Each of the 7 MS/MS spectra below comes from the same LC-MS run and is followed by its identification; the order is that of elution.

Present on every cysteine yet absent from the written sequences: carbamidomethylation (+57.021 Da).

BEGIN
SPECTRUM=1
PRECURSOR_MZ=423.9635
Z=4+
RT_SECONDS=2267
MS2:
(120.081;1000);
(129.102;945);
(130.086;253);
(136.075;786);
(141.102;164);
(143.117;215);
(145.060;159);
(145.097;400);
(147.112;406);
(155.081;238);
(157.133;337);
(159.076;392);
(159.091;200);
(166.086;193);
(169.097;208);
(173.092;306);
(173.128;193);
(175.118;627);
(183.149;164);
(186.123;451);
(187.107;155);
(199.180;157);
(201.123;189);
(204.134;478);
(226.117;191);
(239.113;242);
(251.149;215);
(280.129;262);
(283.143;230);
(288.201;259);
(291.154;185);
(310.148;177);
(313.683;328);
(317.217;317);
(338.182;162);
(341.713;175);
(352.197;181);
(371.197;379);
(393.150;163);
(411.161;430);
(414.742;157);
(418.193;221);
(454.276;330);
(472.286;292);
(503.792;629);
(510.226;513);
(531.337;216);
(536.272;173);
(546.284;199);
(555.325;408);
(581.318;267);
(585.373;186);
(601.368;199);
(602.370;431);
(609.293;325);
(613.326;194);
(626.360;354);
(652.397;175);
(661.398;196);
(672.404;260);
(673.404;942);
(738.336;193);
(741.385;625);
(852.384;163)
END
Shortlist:
  DGTHVVENVDATHIGK picked at isotope +1 | 0.90
Explained intensity: 39%
Bond coverage: 12 of 15
Peak annotations:
y1-H2O 129.102
y1-NH3 130.086
a2 145.060
y1 147.112
y2-H2O 186.123
y2-NH3 187.107
y2 204.134
internal ATH 310.148
y6 2+ 313.683
y3 317.217
internal THV 338.182
internal THI 352.197
y7 2+ 371.197
b4-H2O 393.150
b4 411.161
y4 454.276
b5 510.226
y5 555.325
b6 609.293
y6 626.360
b7 738.336
y7 741.385
b8 852.384

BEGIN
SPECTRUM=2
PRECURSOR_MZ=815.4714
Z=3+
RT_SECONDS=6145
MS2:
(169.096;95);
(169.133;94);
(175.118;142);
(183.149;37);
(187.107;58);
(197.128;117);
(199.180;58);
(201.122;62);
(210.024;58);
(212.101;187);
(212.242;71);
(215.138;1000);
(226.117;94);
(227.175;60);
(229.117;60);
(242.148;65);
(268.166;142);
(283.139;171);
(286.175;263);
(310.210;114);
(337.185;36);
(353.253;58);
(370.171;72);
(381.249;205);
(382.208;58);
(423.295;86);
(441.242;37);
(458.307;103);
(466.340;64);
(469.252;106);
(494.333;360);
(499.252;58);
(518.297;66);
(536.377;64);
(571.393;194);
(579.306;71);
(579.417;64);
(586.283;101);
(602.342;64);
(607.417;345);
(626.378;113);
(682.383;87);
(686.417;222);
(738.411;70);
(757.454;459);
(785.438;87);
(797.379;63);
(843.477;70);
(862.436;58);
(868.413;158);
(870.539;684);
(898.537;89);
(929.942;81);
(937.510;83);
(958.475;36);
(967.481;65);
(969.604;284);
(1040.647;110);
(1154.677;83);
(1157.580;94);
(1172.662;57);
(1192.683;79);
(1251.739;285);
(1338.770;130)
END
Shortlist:
  APVIIIPQ[Deamidated]SSVSPNAVIADLGLIR | 0.85
  APVIIIPQSSVSPNAVIADLGLIR picked at isotope +1 | 0.10
Either deamidation, or the instrument picked a heavier isotope.
Mass error: -5.2 ppm
Explained intensity: 62%
Bond coverage: 16 of 23
Peak annotations for the leading candidate:
b2 169.096
internal PV-CO 169.133
y1 175.118
internal SV 187.107
internal PV 197.128
internal II-CO 199.180
internal DL-CO 201.122
internal PN 212.101
internal II 227.175
internal DL 229.117
b3 268.166
internal PNA 283.139
internal PVI 310.210
a4 353.253
internal SPNA 370.171
b4 381.249
internal PNAV 382.208
internal PVII 423.295
y4 458.307
a5 466.340
b5 494.333
internal PVIII 536.377
y5 571.393
a6 579.417
b6 607.417
y12 2+ 626.378
y6 686.417
y7 757.454
y8 870.539
y9 969.604
y10 1040.647
y11 1154.677
y12 1251.739
y13 1338.770

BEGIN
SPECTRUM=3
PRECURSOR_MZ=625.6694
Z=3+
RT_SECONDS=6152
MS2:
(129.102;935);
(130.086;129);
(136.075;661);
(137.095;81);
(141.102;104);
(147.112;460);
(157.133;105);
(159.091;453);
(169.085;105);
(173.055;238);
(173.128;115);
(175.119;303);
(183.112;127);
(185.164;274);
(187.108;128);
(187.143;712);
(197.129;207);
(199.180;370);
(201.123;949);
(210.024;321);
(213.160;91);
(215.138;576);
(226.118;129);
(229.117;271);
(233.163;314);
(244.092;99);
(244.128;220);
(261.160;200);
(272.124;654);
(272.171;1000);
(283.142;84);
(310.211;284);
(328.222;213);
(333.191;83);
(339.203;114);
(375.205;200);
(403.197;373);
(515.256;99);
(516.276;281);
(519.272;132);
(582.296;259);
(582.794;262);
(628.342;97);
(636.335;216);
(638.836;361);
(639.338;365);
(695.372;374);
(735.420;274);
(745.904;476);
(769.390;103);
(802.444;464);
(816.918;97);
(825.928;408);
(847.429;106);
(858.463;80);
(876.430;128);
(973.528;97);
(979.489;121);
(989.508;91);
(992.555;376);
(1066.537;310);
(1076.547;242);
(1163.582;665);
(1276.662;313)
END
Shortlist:
  GDVLTLLSSINKDWWK | 0.99
Mass error: -4.0 ppm
Explained intensity: 42%
Bond coverage: 12 of 15
Peak annotations:
y1-H2O 129.102
y1-NH3 130.086
y1 147.112
imm W 159.091
b2 173.055
a3 244.128
b3 272.124
internal LTL-H2O 310.211
internal LTL 328.222
y2 333.191
y3 519.272
y9 2+ 582.296
y9 2+ M+1 582.794
y10 2+ 638.836
y10 2+ M+1 639.338
y11 2+ 695.372
y12 2+ 745.904
y13 2+ 802.444
y6 876.430
y7 989.508
y8 1076.547
y9 1163.582
y10 1276.662

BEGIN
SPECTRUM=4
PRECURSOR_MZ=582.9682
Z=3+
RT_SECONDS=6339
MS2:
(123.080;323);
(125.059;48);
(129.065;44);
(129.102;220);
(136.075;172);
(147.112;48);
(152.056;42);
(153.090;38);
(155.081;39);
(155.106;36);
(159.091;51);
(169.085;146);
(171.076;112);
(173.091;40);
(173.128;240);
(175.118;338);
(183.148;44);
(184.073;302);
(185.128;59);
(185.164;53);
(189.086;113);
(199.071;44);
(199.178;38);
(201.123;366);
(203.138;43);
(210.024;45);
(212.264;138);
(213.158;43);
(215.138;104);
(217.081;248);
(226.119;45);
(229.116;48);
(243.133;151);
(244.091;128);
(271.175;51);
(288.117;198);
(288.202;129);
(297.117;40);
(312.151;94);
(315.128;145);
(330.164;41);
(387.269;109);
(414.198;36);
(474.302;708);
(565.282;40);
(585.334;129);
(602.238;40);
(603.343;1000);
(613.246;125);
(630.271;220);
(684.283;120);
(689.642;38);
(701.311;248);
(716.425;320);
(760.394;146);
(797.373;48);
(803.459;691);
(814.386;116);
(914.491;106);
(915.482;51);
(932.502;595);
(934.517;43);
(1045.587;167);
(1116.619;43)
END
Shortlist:
  TDAVNEALESLESVLR picked at isotope +1 | 0.90
Explained intensity: 74%
Bond coverage: 12 of 15
Peak annotations:
internal SL-CO 173.128
y1 175.118
internal AL 185.128
internal VL-CO 185.164
a2 189.086
b2-H2O 199.071
internal SL 201.123
internal VL 213.158
internal LE-CO 215.138
b2 217.081
internal LE 243.133
internal NE 244.091
y2-NH3 271.175
b3 288.117
y2 288.202
internal NEA-H2O 297.117
internal NEA 315.128
internal LES 330.164
y3 387.269
internal AVNE 414.198
y4 474.302
y5-H2O 585.334
y5 603.343
b6-NH3 613.246
b6 630.271
b7-NH3 684.283
b7 701.311
y6 716.425
y7 803.459
b8 814.386
y8-H2O 914.491
y8-NH3 915.482
y8 932.502
y9 1045.587
y10 1116.619

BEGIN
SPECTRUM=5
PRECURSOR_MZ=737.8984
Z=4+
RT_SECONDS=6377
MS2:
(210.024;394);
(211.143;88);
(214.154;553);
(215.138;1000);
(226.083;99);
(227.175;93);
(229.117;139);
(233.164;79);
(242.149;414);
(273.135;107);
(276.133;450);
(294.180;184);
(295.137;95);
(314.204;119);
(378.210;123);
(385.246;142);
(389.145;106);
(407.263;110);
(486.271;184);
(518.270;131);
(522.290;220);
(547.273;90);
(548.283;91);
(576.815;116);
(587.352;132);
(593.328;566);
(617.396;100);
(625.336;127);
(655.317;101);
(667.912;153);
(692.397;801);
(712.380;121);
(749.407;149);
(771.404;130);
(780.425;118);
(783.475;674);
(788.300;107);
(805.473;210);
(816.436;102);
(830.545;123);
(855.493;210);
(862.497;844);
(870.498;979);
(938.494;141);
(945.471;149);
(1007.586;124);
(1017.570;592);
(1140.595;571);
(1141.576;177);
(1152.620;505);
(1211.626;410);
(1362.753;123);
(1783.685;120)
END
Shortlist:
  TIVAINKDPEAPIFQVADYGIVADLFK picked at isotope +1 | 0.90
Explained intensity: 52%
Bond coverage: 16 of 26
Peak annotations:
internal PI 211.143
b2 215.138
internal DL 229.117
internal FQ 276.133
y2 294.180
b3 314.204
b4 385.246
y3 407.263
internal PIFQ 486.271
y4 522.290
b11 2+ 576.815
y5 593.328
b12 2+ 625.336
y6 692.397
y7 805.473
b8 855.493
y8 862.497
y10 1140.595
b11 1152.620
y11 1211.626
b13 1362.753

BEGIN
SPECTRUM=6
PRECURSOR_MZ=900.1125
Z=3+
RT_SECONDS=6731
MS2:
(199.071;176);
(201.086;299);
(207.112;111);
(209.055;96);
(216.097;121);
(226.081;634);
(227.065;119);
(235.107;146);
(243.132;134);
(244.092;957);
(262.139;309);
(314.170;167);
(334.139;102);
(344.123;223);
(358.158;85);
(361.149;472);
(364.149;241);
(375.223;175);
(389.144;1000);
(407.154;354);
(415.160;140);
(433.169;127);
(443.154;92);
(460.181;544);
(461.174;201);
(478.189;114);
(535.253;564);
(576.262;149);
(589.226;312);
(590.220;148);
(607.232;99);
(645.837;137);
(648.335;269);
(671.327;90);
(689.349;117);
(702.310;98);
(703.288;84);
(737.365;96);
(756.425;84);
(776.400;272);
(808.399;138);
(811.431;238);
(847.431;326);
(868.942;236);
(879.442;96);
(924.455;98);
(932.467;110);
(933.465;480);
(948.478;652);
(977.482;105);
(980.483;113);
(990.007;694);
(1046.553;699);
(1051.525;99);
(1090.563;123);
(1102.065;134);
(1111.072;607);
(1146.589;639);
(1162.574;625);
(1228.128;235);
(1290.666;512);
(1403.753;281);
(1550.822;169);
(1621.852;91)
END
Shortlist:
  ENYAELLEDAFLKN[Deamidated]VTAQICIDK | 0.99
Mass error: -1.9 ppm
Explained intensity: 83%
Bond coverage: 19 of 22
Peak annotations:
internal AE 201.086
internal YA-CO 207.112
a2 216.097
b2-H2O 226.081
b2-NH3 227.065
internal YA 235.107
internal EL 243.132
b2 244.092
y2 262.139
internal AEL 314.170
internal DAF 334.139
internal LED 358.158
internal YAE 364.149
y3 375.223
b3-H2O 389.144
b3 407.154
b4-H2O 460.181
b4 478.189
y4 535.253
b5-H2O 589.226
b5 607.232
y11 2+ 645.837
y5 648.335
b6-H2O 702.310
b6-NH3 703.288
y6 776.400
y14 2+ 811.431
y7 847.431
y15 2+ 868.942
y16-H2O 2+ 924.455
y16 2+ 933.465
y8 948.478
y17 2+ 990.007
y18 2+ 1046.553
y19-H2O 2+ 1102.065
y19 2+ 1111.072
y20 2+ 1146.589
y10 1162.574
y21 2+ 1228.128
y11 1290.666
y12 1403.753
y13 1550.822
y14 1621.852

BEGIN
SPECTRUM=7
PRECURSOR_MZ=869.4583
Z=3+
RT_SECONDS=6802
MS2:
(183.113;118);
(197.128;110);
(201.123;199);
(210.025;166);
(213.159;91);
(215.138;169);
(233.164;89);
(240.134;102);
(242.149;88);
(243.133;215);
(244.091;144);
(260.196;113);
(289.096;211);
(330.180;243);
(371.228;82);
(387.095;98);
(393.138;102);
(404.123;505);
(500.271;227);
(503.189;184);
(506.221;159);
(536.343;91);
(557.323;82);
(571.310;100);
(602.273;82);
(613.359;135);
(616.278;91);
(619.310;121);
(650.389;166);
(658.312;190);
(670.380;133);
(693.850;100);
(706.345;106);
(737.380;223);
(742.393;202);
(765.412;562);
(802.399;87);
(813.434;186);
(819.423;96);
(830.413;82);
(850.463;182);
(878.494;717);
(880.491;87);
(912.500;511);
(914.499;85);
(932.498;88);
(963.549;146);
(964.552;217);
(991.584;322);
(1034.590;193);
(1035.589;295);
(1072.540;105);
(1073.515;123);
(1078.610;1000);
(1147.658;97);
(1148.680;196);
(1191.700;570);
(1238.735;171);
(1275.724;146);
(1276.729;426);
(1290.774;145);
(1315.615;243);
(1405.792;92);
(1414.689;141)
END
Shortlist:
  IEKELEAVCQDVLSLLDNYLIK picked at isotope +1 | 0.90
Explained intensity: 64%
Bond coverage: 18 of 21
Peak annotations:
internal LS-H2O 183.113
internal LS 201.123
internal VL 213.159
a2 215.138
b2 243.133
internal QD 244.091
y2 260.196
internal CQ 289.096
b3 371.228
internal DNY 393.138
internal CQD 404.123
b4 500.271
internal VCQD 503.189
internal LDNY 506.221
y4 536.343
b5 613.359
y5 650.389
b11 2+ 658.312
b6 742.393
y6 765.412
b7 813.434
y7 878.494
b8 912.500
y16 2+ 932.498
y8 991.584
b9 1072.540
y9 1078.610
y10 1191.700
y11 1290.774
b11 1315.615
y12 1405.792
b12 1414.689

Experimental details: Sample source (organism): Homo sapiens. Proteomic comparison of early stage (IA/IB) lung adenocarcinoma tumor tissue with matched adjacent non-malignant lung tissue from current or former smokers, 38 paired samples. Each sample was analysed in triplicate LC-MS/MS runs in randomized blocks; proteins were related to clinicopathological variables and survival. The sample: material: lung tissue; clinical group: lung adenocarcinoma tumor; method: nanoLC-MS/MS, Q Exactive Plus, data-dependent, label-free. Digestion enzyme: trypsin. The spectra were recorded with HCD fragmentation.